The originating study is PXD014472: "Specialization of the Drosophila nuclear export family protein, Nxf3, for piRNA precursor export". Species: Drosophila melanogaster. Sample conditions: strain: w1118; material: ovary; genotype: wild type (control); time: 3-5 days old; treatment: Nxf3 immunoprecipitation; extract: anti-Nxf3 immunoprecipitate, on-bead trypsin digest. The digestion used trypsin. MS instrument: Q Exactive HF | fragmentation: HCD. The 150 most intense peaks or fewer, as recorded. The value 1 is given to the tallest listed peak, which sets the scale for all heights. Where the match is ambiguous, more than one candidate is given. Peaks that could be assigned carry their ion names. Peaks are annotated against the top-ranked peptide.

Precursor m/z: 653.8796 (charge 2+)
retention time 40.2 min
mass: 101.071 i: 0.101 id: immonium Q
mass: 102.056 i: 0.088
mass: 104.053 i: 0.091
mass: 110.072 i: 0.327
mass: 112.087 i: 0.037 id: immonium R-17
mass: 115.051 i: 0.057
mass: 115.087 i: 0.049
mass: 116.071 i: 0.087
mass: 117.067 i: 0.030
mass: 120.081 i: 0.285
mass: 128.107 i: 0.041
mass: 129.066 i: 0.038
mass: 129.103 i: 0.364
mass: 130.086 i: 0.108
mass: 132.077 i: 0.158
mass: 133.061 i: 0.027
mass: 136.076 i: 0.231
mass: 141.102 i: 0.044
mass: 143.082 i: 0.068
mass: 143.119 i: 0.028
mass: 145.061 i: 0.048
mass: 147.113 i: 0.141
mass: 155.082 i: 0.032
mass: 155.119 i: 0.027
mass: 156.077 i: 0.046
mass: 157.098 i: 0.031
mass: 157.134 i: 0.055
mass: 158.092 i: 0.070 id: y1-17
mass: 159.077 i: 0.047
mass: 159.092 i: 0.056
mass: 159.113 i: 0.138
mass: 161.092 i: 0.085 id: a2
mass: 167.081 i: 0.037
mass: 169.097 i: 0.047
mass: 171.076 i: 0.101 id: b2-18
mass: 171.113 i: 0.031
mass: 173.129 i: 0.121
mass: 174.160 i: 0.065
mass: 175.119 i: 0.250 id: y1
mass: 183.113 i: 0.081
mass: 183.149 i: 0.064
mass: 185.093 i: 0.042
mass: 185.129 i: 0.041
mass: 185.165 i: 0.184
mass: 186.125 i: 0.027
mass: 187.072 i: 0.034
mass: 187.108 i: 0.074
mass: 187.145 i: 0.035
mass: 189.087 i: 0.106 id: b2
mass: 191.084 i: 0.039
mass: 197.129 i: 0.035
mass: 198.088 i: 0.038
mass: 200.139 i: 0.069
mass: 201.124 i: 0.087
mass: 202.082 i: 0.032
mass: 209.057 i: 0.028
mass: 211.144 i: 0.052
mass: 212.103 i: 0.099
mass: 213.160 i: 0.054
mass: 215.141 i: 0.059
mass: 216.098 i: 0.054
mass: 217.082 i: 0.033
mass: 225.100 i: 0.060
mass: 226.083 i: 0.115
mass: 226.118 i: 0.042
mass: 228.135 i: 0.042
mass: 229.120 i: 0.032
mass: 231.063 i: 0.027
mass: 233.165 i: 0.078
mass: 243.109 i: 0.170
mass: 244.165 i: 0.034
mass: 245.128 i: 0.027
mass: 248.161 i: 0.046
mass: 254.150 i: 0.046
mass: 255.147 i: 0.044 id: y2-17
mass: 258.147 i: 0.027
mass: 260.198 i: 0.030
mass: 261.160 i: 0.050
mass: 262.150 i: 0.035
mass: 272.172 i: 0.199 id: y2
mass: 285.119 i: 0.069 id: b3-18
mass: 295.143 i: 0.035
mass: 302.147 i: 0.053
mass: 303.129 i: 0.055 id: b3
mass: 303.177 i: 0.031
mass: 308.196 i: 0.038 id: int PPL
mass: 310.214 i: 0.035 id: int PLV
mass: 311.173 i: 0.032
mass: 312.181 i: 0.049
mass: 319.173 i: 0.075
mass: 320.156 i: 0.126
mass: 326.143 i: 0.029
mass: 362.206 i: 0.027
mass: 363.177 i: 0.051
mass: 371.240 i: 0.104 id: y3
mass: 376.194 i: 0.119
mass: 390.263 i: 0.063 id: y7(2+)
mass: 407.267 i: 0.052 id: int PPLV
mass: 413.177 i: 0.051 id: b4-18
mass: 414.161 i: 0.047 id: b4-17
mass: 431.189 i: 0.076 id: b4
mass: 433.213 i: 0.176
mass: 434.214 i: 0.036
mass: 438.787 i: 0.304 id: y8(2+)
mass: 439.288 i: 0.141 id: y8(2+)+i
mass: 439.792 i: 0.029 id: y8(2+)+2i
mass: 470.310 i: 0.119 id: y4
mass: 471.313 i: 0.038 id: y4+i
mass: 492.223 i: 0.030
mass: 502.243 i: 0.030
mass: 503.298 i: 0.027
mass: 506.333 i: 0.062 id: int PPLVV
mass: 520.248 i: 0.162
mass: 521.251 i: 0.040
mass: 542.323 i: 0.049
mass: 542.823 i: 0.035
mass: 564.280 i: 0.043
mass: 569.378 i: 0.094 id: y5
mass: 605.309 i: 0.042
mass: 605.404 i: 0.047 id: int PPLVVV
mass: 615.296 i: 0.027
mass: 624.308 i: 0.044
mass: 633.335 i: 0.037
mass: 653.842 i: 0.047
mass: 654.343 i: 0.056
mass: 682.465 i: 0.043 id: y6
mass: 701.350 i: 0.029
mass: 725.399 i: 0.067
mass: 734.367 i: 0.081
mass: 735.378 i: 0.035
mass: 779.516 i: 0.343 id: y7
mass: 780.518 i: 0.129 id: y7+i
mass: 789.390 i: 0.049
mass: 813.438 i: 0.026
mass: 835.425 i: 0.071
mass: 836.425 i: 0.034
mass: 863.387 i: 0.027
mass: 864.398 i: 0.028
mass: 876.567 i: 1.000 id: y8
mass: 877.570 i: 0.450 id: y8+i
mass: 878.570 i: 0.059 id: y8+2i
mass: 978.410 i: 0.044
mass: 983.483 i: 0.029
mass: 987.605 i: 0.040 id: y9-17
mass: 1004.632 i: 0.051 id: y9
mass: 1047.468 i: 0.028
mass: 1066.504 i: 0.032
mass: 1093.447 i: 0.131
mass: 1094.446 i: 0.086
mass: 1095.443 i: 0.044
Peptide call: STNQPPLVVVPR [firm]
Elemental formula: C58H99N17O17
Precursor error: +3.2 ppm
From protein: EG:8D8.1 protein (fs(1)N, O76904)
Residues: 489-500
Species: Drosophila melanogaster
Observed mass: 1305.745 Da
Stretches of unproven order: S1-T2